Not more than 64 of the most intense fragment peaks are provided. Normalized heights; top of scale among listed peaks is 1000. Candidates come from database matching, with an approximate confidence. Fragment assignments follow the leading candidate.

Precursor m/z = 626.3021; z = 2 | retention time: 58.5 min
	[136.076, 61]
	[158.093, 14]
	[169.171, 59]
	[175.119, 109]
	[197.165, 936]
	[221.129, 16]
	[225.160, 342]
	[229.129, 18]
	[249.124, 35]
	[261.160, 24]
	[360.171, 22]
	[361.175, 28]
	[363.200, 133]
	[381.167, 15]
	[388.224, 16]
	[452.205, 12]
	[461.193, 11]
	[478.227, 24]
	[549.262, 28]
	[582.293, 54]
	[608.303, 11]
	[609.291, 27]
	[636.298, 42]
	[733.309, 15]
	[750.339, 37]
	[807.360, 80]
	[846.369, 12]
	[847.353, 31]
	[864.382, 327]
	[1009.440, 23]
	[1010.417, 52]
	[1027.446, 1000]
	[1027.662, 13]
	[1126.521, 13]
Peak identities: y1 +R (175.119) | y3 +ST (363.200) | y4 +D (478.227) | y5 +A (549.262) | y6 +S (636.298) | y7 +N (750.339) | y8 +G (807.360) | y9 +G (864.382) | y10 +Y (1027.446) | y11 +V (1126.521) | b2 +(+26.02)-VV (225.160) | b3 +Y (388.224) | y1-NH3 (158.093) | y7-NH3 (733.309) | y9-H2O (846.369) | y9-NH3 (847.353) | y10-H2O (1009.440) | y10-NH3 (1010.417) | a2 (197.165) | imm(Y) (136.076)
Sequences that fit:
1) (+26.02)-VVYGGNSADSTR 80%

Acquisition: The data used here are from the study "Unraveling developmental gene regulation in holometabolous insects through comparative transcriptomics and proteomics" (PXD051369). Organism: Bombyx mori. Conditions of this sample: material: whole animal; time: pupa, day 3 post-pupation; stage: pupa. The protease here was trypsin. Fragmentation by HCD; spectra measured on Orbitrap Exploris 480.